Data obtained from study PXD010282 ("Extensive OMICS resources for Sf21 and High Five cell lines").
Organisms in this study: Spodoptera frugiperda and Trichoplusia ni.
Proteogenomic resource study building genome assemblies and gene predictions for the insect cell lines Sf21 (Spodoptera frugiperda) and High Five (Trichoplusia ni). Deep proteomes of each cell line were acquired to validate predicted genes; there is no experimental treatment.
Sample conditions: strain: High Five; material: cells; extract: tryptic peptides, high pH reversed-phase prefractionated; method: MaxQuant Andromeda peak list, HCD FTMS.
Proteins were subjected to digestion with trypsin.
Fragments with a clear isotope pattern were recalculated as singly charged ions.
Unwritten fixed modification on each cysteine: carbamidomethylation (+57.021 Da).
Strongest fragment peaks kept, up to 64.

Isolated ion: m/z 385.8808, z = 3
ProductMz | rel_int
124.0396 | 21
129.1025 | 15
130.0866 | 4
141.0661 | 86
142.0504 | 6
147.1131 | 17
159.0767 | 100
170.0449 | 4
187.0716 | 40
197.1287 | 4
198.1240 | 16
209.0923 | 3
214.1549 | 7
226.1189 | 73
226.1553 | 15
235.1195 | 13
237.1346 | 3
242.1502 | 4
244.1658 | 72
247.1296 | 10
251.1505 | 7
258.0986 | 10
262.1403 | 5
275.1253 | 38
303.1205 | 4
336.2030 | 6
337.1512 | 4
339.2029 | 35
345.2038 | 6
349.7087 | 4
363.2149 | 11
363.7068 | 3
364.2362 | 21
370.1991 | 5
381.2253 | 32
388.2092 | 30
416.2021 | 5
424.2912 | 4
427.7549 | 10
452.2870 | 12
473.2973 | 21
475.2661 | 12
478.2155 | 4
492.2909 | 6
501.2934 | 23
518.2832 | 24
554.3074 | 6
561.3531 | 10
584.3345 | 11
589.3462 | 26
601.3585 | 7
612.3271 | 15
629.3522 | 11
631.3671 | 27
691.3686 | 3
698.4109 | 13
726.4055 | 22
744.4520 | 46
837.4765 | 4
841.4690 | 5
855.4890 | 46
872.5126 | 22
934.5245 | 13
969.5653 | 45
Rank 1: GEPQIIHHPK - high, 99%
PTMs: none | Molecular formula: C52H82N16O14 | Theoretical neutral mass: 1154.6196 Da | Precursor error: +0.8 ppm | Intensity explained: 72% | Order not shown by the fragments: G1-E2
Annotation: 129.1025: y1-H2O; 130.0866: y1-NH3; 147.1131: y1; 159.0767: a2; 187.0716: b2; 198.1240: internal-PQ-CO; 214.1549: internal-QI-CO; 226.1189: internal-PQ; 226.1553: y2-H2O; 235.1195: internal-HP; 242.1502: internal-QI; 244.1658: y2; 247.1296: internal-HH-CO; 251.1505: internal-IH; 275.1253: internal-HH; 339.2029: internal-PQI; 363.2149: y3-H2O; 364.2362: internal-IIH; 381.2253: y3; 388.2092: b7^2+; 452.2870: internal-PQII; 492.2909: internal-QIIH; 501.2934: internal-IIHH; 518.2832: y4; 589.3462: internal-PQIIH; 631.3671: y5; 726.4055: internal-PQIIHH; 744.4520: y6; 855.4890: y7-NH3; 872.5126: y7; 969.5653: y8